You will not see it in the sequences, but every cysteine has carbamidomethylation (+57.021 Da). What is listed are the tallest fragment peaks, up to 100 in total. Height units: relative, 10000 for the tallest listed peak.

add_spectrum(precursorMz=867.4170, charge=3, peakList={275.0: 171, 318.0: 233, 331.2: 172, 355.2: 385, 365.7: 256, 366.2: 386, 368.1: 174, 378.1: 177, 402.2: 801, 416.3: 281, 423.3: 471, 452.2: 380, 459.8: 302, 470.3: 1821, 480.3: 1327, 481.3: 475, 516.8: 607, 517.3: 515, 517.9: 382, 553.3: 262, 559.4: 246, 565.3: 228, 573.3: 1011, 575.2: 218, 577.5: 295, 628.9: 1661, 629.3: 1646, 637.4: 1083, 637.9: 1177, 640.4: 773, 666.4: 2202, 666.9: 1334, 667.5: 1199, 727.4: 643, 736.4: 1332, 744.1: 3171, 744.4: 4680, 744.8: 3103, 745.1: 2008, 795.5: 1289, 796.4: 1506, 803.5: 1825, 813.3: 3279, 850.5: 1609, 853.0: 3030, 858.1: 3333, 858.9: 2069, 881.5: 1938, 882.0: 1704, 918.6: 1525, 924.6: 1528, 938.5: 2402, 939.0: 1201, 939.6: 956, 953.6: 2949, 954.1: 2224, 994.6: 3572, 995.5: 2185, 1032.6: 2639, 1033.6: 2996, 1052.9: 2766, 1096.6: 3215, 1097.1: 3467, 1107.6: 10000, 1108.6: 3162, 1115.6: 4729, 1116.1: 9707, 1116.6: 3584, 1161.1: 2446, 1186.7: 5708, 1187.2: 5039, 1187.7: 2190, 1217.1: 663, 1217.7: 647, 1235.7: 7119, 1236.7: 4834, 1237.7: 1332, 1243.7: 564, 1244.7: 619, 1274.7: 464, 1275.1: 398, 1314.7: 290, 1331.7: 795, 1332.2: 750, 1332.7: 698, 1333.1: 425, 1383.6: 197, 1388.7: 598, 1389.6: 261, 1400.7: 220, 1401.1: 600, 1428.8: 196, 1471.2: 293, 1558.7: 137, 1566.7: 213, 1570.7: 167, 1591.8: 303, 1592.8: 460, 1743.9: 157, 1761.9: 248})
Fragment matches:
ion	m/z
y3 +LYK	423.3
y4 +G	480.3
y5 +W	666.4
y6 +H	803.5
y6++	402.2
y7 +D	918.6
y7++	459.8
y8 +N	1032.6
y8++	516.8
y9++ +I	573.3
y10++ +Q	637.4
y11 +D	1388.7
y16++	938.5
y20++	1115.6
y20+++	744.4
y4 isotope	481.3
y11 isotope	1389.6
Peptide call: ELKPSGLDGISDDQINDHWGLYK (good)
Modifications: none
Calculated mass: 2599.2554 Da
Mass error: -10.1 ppm
Share of listed intensity explained: 17%
Bond coverage: 11 of 22
Specificity: one end was not made by the enzyme
Order not fixed by the main ion series: E1-K3, P4-L7, D8-D12, L21-K23

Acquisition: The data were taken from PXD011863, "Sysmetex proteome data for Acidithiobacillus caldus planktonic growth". This one is from Acidithiobacillus caldus. Part of a biomining project studying planktonic and mineral-attached (biofilm) cells of acidophilic bacteria during chalcopyrite bioleaching, alone or in combinations and inoculation orders. This dataset holds proteomes of planktonic Acidithiobacillus caldus cells. Cells pelleted, proteins acetone-precipitated, urea/thiourea dissolved, reduced, alkylated, digested with LysC and trypsin, STAGE-tip cleanup; nanoUPLC HSS T3 C18, 180 min gradient, LTQ Orbitrap Elite positive mode, CID ion-trap MS/MS. Recorded for this sample: material: planktonic cells. The peptides come from proteins digested with trypsin. The peptides were measured on LTQ Orbitrap Elite. Fragment m/z values are accurate only to about 0.5.